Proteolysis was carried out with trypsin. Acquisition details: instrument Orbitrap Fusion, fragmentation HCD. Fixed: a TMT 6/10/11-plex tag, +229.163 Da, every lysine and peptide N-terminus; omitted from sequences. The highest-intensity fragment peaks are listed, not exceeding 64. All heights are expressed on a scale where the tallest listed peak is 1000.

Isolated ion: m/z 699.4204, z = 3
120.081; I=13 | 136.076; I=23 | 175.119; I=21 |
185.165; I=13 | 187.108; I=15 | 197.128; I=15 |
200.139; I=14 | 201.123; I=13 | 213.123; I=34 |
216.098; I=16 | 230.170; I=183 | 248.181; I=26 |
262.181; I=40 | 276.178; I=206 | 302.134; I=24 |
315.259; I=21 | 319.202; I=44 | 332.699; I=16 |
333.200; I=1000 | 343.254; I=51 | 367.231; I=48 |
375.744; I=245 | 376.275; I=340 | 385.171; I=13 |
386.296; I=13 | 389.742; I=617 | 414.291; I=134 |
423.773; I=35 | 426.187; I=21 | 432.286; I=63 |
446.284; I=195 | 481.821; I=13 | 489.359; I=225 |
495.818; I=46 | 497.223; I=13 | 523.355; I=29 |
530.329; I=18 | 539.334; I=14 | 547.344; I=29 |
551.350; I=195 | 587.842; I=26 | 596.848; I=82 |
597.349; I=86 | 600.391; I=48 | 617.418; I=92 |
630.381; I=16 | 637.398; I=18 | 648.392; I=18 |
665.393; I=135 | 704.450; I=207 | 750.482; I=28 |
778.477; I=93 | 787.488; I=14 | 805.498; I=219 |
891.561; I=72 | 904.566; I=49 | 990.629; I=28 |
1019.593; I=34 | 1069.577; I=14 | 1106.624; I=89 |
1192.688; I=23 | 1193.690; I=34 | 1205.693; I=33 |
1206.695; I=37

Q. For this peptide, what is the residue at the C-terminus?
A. Lysine [K].

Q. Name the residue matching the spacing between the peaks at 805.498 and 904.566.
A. Observed difference: 99.068. Matching residue: valine (V). Residue mass: 99.068.

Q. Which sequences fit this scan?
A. LAHNLLVSDVTSQLK
Confidence: 0.99

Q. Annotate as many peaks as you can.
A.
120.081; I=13 n/a | 136.076; I=23 n/a | 175.119; I=21 n/a |
185.165; I=13 n/a | 187.108; I=15 internal VS | 197.128; I=15 n/a |
200.139; I=14 n/a | 201.123; I=13 internal VT | 213.123; I=34 n/a |
216.098; I=16 internal SQ | 230.170; I=183 whole tag | 248.181; I=26 n/a |
262.181; I=40 n/a | 276.178; I=206 b3++ | 302.134; I=24 internal VSD |
315.259; I=21 a1 | 319.202; I=44 n/a | 332.699; I=16 n/a |
333.200; I=1000 b4++ | 343.254; I=51 b1 | 367.231; I=48 n/a |
375.744; I=245 n/a | 376.275; I=340 y1 | 385.171; I=13 n/a |
386.296; I=13 a2 | 389.742; I=617 b5++ | 414.291; I=134 b2 |
423.773; I=35 n/a | 426.187; I=21 n/a | 432.286; I=63 n/a |
446.284; I=195 b6++ | 481.821; I=13 n/a | 489.359; I=225 y2 |
495.818; I=46 b7++ | 497.223; I=13 n/a | 523.355; I=29 a3 |
530.329; I=18 b8-H2O++ | 539.334; I=14 b8++ | 547.344; I=29 n/a |
551.350; I=195 b3 | 587.842; I=26 b9-H2O++ | 596.848; I=82 b9++ |
597.349; I=86 b9++ isotope | 600.391; I=48 y3-NH3 | 617.418; I=92 y3 |
630.381; I=16 n/a | 637.398; I=18 a4 | 648.392; I=18 n/a |
665.393; I=135 b4 | 704.450; I=207 y4 | 750.482; I=28 a5 |
778.477; I=93 b5 | 787.488; I=14 y5-H2O | 805.498; I=219 y5 |
891.561; I=72 b6 | 904.566; I=49 y6 | 990.629; I=28 b7 |
1019.593; I=34 y7 | 1069.577; I=14 n/a | 1106.624; I=89 y8 |
1192.688; I=23 b9 | 1193.690; I=34 b9 isotope | 1205.693; I=33 y9 |
1206.695; I=37 y9 isotope